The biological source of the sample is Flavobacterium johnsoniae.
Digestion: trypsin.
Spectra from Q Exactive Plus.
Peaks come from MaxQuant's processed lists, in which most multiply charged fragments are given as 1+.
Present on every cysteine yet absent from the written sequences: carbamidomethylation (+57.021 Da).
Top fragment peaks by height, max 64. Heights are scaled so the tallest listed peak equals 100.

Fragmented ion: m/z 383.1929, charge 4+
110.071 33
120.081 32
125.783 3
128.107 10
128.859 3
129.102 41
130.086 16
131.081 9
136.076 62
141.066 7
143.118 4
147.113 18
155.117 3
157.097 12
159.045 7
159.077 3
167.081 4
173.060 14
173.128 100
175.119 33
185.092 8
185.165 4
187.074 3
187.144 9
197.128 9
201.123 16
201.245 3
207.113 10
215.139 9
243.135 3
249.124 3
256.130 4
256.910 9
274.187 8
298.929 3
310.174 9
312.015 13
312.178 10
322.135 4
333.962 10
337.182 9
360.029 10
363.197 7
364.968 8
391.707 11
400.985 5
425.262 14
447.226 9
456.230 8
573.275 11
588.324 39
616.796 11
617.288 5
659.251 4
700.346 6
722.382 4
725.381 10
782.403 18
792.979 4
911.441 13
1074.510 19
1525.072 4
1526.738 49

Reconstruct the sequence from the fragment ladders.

Precursor neutral mass is 1528.742 Da (m/z 383.1929, charge state 4+).

Start at 19.018 (water plus a proton) and follow the y series from the C-terminus:
y1 175.119: +156.101 = R
y2 312.178: +137.059 = H
y3 425.262: +113.084 = L/I
y4 588.324: +163.062 = Y
y5 725.381: +137.057 = H
y6 782.403: +57.022 = G
y7 911.441: +129.038 = E
y8 1074.510: +163.069 = Y
Last y -> MH+ (whole peptide): 455.24 = an open gap

What the steps support is <455.24>YEGHYLHR; they leave the rest open. L = Leu or Ile.

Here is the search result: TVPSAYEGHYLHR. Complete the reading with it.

455.24 = TVPSA (calculated 455.238)
Peptide mass: 1528.742 Da (calculated).

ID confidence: 99%
Explained peaks:
- imm H, 110.071
- SA-CO internal, 131.081
- imm Y, 136.076
- SA-H2O internal, 141.066
- PS-CO internal, 157.097
- SA internal, 159.077
- PS-H2O internal, 167.081
- a2, 173.128
- y1, 175.119
- PS internal, 185.092
- VP internal, 197.128
- b2, 201.123
- PSA internal, 256.130
- y2, 312.178
- y5^2, 363.197
- y6^2, 391.707
- y3, 425.262
- y7-H2O^2, 447.226
- y7^2, 456.230
- y9^2, 573.275
- y4, 588.324
- y10^2, 616.796
- y5, 725.381
- y6, 782.403
- y7, 911.441
- y8, 1074.510